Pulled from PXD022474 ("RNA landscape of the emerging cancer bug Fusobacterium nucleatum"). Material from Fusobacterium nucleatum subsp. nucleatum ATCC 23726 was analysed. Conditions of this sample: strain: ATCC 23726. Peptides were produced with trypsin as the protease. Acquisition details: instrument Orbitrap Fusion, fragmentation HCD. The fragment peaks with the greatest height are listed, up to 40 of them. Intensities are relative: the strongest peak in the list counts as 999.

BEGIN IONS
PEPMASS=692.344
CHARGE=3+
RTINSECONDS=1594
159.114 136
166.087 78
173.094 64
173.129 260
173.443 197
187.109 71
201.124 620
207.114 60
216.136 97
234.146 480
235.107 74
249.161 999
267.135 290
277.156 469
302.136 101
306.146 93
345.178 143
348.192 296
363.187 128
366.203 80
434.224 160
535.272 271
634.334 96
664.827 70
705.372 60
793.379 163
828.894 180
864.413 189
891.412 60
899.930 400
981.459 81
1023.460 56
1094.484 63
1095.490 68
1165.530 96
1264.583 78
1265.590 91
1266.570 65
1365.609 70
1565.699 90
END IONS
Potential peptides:
#1 LYAAAGAEYRNW[Trp->Kynurenin]AVTAESK, probability 85%
#2 none of these, probability 15%
Modified residues: oxidation to kynurenine on W12
Formula: C92H139N25O30
Monoisotopic mass: 2074.0120 Da
Protein match: Major outer membrane protein (HMPREF0397_1003, D5RCR8)
Position in protein: 332-350
Organism: Fusobacterium nucleatum
Order not fixed by the main ion series: G6-E8, Y9-W12, S18-K19
Peak identities: 173.094 [y3-H2O++] | 216.136 [y2-H2O+] | 234.146 [y2+] | 235.107 [int YA] | 249.161 [a2+] | 277.156 [b2+] | 345.178 [y3-H2O+] | 348.192 [b3+] | 363.187 [y3+] | 434.224 [y4+] | 535.272 [y5+] | 634.334 [y6+] | 664.827 [y11++] | 705.372 [y7+] | 793.379 [y14++] | 828.894 [y15++] | 864.413 [y16++] | 891.412 [y17-NH3++] | 899.930 [y17++] | 981.459 [y18++]